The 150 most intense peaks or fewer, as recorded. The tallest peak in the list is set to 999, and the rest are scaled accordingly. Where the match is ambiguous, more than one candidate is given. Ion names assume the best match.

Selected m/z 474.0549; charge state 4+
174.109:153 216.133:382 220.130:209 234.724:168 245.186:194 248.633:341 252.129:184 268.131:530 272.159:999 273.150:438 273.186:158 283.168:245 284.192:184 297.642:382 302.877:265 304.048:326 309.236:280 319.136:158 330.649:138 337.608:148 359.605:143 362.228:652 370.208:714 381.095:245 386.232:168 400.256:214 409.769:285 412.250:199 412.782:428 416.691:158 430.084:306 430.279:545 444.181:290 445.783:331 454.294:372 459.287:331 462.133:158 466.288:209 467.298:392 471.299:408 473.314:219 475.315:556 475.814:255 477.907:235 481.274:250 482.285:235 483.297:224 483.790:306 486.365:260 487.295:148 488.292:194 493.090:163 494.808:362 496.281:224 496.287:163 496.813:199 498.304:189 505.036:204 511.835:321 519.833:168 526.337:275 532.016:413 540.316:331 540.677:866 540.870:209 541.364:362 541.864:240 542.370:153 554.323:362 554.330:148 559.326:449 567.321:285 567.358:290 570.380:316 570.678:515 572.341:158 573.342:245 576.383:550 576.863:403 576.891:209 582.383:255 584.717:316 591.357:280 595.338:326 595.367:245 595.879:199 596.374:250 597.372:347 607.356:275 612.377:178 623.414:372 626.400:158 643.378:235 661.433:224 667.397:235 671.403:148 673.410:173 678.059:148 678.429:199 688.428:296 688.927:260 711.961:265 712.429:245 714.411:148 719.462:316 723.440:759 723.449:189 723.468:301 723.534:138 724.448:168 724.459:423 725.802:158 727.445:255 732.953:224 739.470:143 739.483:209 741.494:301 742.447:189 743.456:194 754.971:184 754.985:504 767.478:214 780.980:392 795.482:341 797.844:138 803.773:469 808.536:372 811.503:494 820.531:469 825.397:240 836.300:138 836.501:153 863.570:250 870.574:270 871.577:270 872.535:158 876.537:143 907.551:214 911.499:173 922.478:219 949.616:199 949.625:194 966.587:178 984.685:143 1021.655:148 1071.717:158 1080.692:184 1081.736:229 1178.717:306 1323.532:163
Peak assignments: y2 (245.186); y4 (486.365); y7 (870.574); y9++ (540.870); y10++ (576.383); y12++ (661.433); y13++ (711.961); b5 (471.299); b6 (572.341); b7 (643.378); b8 (742.447); y14-NH3++ (767.478); b6-H2O (554.323); b9-H2O (795.482); b17-H2O++ (872.535); y7 isotope (871.577)
Suggested sequence: AAISKTAVAPIERVKLLL
Est. probability: 90%
Modifications: none; Monoisotopic mass: 1892.1823 Da; Precursor error: +4.3 ppm; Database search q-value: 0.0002; Species: Mus musculus; Stretches of unproven order: A1-K5, P10-I11, E12-V14, K15-L16

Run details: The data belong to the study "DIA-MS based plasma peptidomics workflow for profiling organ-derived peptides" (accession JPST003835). Taxonomy: Mus musculus. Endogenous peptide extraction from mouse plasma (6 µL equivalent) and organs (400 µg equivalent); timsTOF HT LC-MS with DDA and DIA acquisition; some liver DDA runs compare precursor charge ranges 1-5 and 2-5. Conditions of this sample: material: cerebellum; extract: endogenous peptide extract. Enzyme field: none; sample not digested. The data come from timsTOF HT.